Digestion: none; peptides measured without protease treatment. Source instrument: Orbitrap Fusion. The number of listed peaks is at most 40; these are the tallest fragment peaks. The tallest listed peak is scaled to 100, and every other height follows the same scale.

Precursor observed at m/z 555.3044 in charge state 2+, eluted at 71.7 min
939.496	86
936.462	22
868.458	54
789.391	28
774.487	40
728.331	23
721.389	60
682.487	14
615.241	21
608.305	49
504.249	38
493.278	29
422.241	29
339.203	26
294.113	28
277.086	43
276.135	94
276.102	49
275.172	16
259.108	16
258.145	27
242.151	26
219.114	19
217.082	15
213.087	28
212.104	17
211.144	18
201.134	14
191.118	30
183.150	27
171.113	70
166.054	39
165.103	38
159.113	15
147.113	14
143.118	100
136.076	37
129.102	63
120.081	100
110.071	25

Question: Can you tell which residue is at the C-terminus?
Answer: Lysine, i.e. K.

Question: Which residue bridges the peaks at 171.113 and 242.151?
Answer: The interval measures 71.038 and matches alanine (A), residue mass 71.037.

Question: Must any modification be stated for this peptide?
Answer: No.

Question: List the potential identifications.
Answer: AVAFLDAFQK
Probability correct: 99%

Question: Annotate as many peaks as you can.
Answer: 120.081 imm. F, 143.118 a_2, 276.135 int. FQ, 939.496 y_8, 171.113 b_2, 129.102 y_1-H2O, 721.389 y_6, 868.458 y_7, 608.305 y_5, 191.118 int. AF-CO, 493.278 y_4, 422.241 y_3, 258.145 y_2-NH3, 242.151 b_3, 219.114 int. AF, 275.172 y_2, 147.113 y_1

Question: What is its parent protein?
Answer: Protein MTSS 2 (MTSS2, Q765P7), residues 50 to 59.

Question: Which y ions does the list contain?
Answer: y1, y2, y3, y4, y5, y6, y7 and y8.

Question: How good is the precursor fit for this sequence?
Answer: The computed m/z is 555.3031; the error is therefore +2.3 ppm.

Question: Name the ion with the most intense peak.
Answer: At m/z 120.081 the ion is imm. F, which denotes the immonium ion of phenylalanine.